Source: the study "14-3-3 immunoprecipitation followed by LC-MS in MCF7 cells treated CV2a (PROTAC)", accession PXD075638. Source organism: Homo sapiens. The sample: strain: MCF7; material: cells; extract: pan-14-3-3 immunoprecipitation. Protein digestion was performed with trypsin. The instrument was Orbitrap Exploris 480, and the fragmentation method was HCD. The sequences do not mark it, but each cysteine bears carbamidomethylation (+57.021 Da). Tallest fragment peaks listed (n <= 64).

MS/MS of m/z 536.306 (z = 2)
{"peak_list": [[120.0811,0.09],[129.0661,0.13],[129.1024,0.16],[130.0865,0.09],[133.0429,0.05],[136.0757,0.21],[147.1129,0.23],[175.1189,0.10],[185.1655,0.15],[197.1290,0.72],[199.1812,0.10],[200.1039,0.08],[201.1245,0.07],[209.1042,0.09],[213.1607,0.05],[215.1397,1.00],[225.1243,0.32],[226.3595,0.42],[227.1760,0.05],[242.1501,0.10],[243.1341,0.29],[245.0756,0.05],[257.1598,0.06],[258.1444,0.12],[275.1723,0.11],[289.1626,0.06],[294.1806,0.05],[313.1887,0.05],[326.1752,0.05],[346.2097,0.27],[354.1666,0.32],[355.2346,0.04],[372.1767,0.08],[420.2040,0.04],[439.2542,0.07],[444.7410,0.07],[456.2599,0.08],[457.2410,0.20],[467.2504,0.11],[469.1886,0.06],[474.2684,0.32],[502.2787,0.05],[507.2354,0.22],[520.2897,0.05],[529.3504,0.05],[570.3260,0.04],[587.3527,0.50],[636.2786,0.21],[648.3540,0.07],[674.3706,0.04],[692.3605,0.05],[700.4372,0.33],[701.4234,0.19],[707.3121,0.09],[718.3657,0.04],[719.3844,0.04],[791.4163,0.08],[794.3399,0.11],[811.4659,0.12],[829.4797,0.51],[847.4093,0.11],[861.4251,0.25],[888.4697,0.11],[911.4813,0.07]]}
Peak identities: y1 147.1129; y2 275.1723; y3 346.2097; y4 474.2684; y5 587.3527; y5^2 294.1806; y6 700.4372; y7 829.4797; b2 243.1341; b3 372.1767; y1-H2O 129.1024; y1-NH3 130.0865; y2-H2O 257.1598; y2-NH3 258.1444; y4-H2O 456.2599; y4-NH3 457.2410; y5-NH3 570.3260; y7-H2O 811.4659; b2-H2O 225.1243; b3-H2O 354.1666; b4-H2O 467.2504; a2 215.1397; int(LL-CO) 199.1812; int(QA) 200.1039; int(LL) 227.1760; int(LQ) 242.1501; int(LQA) 313.1887; int(LLQ) 355.2346
Leading candidate: EIELLQAQK
Reliability: 99%
Runners-up: nothing close
Formula: C47H82N12O16; Calculated mass: 1070.5972 Da; Explained intensity: 57%; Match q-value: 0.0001; Source protein: Unconventional myosin-Vc (MYO5C, Q9NQX4); Neutral mass: 1070.597 Da; Order not shown by the fragments: E1-I2
Further peaks fit a co-eluting peptide: ELEDVTESAESMNR/3 at m/z 537.24, with y1 175.1189; y2 289.1626; y3 420.2040; y4 507.2354; y5 636.2786; y6 707.3121